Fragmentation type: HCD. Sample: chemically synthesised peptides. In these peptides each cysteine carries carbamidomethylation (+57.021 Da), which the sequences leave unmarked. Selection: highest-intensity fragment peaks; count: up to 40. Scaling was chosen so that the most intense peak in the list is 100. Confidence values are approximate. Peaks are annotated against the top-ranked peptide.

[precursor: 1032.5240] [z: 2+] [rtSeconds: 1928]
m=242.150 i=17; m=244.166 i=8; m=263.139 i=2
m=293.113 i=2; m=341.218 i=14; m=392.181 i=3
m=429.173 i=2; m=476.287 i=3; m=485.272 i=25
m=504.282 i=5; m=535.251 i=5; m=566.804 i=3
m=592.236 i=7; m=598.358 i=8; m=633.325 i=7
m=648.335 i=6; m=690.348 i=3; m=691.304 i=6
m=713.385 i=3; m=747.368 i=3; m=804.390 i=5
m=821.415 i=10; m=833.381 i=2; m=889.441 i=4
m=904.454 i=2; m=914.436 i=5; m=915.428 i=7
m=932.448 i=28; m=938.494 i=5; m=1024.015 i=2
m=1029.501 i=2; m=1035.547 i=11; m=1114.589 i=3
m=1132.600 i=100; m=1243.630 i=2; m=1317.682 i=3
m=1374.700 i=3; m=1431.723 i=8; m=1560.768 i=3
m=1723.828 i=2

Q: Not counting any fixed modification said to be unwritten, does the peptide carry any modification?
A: No, there is none to report.

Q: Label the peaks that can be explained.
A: {"1132.600": "y11+", "932.448": "b9+", "485.272": "y5+", "242.150": "b2+", "341.218": "b3+", "1035.547": "y10+", "1431.723": "y15+", "244.166": "y2+", "598.358": "y6+", "633.325": "b5+", "915.428": "b9-NH3+", "648.335": "internal PPPQDL", "804.390": "b8+", "938.494": "y9+", "914.436": "b9-H2O+", "535.251": "internal PPPQD", "504.282": "b4+", "747.368": "b7+", "1560.768": "y16+", "1114.589": "y11-H2O+", "566.804": "y11++", "476.287": "a4+", "392.181": "internal VYE", "1317.682": "y13+", "713.385": "y7+", "1374.700": "y14+", "690.348": "b6+", "1024.015": "parent-NH3++", "1029.501": "b10+", "1243.630": "y12-NH3+", "904.454": "a9+", "263.139": "internal VY", "1723.828": "y17+", "293.113": "internal YE"}

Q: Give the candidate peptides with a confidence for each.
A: LQVYEGGGQPPPQDLPGSPK (prob. 99%)

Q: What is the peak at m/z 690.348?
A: It is b6+ at m/z 690.348: the first 6 residues (LQVYEG), charge 1+.